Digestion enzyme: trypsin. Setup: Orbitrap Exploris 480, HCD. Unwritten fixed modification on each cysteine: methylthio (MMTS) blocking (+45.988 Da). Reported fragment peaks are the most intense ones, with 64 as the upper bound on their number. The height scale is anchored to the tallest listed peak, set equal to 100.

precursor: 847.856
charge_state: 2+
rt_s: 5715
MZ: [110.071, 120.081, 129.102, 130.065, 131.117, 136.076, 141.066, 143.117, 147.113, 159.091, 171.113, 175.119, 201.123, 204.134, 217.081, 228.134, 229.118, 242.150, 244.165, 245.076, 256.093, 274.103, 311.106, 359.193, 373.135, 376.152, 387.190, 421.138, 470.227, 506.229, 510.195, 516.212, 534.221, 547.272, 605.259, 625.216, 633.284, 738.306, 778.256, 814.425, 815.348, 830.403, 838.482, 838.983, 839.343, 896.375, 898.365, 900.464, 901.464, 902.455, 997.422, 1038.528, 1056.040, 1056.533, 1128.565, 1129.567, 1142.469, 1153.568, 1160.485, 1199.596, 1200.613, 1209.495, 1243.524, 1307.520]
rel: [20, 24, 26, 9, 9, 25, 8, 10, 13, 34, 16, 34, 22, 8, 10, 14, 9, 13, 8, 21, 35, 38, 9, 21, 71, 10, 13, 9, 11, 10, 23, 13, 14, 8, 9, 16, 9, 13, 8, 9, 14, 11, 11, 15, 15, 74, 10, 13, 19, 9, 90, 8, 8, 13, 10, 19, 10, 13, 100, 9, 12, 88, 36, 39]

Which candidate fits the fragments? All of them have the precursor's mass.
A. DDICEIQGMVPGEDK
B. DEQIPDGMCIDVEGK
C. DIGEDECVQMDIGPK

(B)

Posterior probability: 0.95
Identified fragments: 997.422 (y9), 1209.495 (y11), 373.135 (b3), 129.102 (y1-H2O), 245.076 (b2), 839.343 (p-NH3^2), 147.113 (y1), 217.081 (a2), 547.272 (y5), 204.134 (y2)
Likely also present: GTDIM(+15.99)YTGTLDCWR/2 at m/z 847.35, with 175.119 (y1), 274.103 (b3), 387.190 (b4), 510.195 (y3), 534.221 (b5), 738.306 (y5), 896.375 (y7), 1160.485 (y9), 1307.520 (y10)